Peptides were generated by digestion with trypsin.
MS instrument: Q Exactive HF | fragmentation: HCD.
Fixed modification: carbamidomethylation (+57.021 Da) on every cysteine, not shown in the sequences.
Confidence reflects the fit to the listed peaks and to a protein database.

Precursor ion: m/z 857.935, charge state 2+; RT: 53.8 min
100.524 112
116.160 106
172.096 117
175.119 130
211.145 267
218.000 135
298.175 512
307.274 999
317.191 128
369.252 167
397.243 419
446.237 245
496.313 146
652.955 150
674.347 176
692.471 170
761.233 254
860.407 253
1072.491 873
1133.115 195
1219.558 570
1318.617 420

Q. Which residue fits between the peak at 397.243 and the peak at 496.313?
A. They sit 99.070 apart, and that matches valine (V) (residue mass 99.068).

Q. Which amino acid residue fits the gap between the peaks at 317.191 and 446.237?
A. Here the gap is 129.046, a match for glutamate (E) with its residue mass of 129.043.

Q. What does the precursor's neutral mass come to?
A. In daltons, 1713.855, from (m/z − 1.00728) × 2.

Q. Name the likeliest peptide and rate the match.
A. SPLVVFPDADLDEAAR (firm)

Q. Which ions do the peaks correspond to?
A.
* 175.119 = y1
* 211.145 = internal PL
* 298.175 = b3
* 317.191 = y3
* 369.252 = a4
* 397.243 = b4
* 446.237 = y4
* 496.313 = b5
* 674.347 = y6
* 860.407 = y8
* 1072.491 = y10
* 1219.558 = y11
* 1318.617 = y12

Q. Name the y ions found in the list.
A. y1, y3, y4, y6, y8, y10, y11 and y12.

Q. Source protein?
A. Putative formyltetrahydrofolate dehydrogenase (A0A6B0VEL5), residues 331 to 346; the same sequence is also encoded elsewhere (other genes: 2).

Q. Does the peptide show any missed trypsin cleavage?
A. Zero.

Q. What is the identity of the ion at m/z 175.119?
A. At m/z 175.119 the ion is y1, which denotes the last residue (R), charge 1+.